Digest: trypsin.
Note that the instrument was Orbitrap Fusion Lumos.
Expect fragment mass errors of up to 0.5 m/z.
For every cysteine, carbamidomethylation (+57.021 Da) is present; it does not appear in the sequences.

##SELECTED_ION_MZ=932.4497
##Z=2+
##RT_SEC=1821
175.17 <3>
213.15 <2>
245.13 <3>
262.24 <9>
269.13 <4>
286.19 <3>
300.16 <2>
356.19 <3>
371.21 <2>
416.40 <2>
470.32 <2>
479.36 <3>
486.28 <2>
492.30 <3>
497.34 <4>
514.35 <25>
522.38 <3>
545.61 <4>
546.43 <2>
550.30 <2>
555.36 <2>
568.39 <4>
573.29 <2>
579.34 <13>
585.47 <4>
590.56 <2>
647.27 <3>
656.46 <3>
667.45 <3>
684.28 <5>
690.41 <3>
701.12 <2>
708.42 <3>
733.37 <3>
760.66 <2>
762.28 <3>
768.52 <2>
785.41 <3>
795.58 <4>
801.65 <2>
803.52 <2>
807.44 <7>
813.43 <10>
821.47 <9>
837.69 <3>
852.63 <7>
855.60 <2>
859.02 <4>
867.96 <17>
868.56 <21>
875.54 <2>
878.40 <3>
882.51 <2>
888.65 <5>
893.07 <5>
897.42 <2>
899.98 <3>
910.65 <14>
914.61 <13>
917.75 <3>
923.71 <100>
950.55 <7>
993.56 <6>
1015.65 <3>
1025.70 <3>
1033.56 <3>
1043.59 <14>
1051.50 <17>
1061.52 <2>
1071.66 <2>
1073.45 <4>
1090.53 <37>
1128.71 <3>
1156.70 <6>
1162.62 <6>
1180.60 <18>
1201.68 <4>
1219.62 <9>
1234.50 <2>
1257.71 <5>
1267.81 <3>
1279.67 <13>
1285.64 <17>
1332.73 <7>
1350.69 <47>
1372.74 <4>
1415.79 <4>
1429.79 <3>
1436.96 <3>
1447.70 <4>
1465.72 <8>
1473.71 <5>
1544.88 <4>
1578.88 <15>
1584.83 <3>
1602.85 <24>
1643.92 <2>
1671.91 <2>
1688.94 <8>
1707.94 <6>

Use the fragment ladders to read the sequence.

The precursor at m/z 932.4497, charge 2+, has a neutral mass of 1862.885 Da.

Take water plus a proton (19.018) as the start and read the y series from the C-terminus:
y1 175.17: +156.15 = R
y2 262.24: +87.07 = S
y4 492.30: +230.06 = perhaps D + D, or E + T, or M + V (order unknown)
y5 579.34: +87.04 = S
y6 708.42: +129.08 = E
y7 821.47: +113.05 = L/I
y8 950.55: +129.08 = E
y9 1051.50: +100.95 = T
y10 1180.60: +129.10 = E
y11 1279.67: +99.07 = V
y12 1350.69: +71.02 = A
y13 1465.72: +115.03 = D
y14 1578.88: +113.16 = L/I
How far from the last y ion to MH+? 285.01 = perhaps E + R, or V + W (order unknown)

b series, read from the N-terminus, starting from a proton (1.007):
b2 286.19: +285.18 = perhaps E + R, or V + W (order unknown)
b4 514.35: +228.16 = perhaps D + L/I, or E + V, or M + P, or N + N (order unknown)
b5 585.47: +71.12 = A
b7 813.43: +227.96 = perhaps D + L/I, or E + V, or M + P, or N + N (order unknown)
b8 914.61: +101.18 = T
b9 1043.59: +128.98 = E
b10 1156.70: +113.11 = L/I
b11 1285.64: +128.94 = E
b12 1372.74: +87.10 = S
b13 1473.71: +100.97 = T
b14 1602.85: +129.14 = E
The last b ion falls 243.03 short of MH+ minus water, which corresponds to perhaps D + K/Q, or E + N, or G + W, or R + S (order unknown)

These steps get as far as <gap 285.18>LDAVETELESTESR, leaving the gaps open. Any L could be I.

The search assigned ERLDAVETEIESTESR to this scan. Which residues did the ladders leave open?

285.18: ER, 285.144 by calculation
The whole peptide comes to 1862.886 Da, against 1862.885 measured.

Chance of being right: 0.99
Fragment assignments:
  175.17 y1
  262.24 y2
  492.30 y4
  579.34 y5
  708.42 y6
  821.47 y7
  950.55 y8
  1051.50 y9
  1180.60 y10
  1279.67 y11
  1350.69 y12
  1465.72 y13
  733.37 y13^2
  1578.88 y14
  867.96 y15^2
  286.19 b2
  514.35 b4
  585.47 b5
  813.43 b7
  914.61 b8
  1043.59 b9
  1156.70 b10
  1285.64 b11
  1372.74 b12
  1473.71 b13
  1602.85 b14
  245.13 y2-NH3
  690.41 y6-H2O
  803.52 y7-H2O
  1033.56 y9-H2O
  1162.62 y10-H2O
  1332.73 y12-H2O
  1447.70 y13-H2O
  269.13 b2-NH3
  497.34 b4-NH3
  568.39 b5-NH3
  667.45 b6-NH3
  795.58 b7-H2O
  897.42 b8-NH3
  1584.83 b14-H2O
  1671.91 b15-H2O
  371.21 a3
  486.28 a4
  656.46 a6
  785.41 a7
  1257.71 a11
  923.71 parent-H2O^2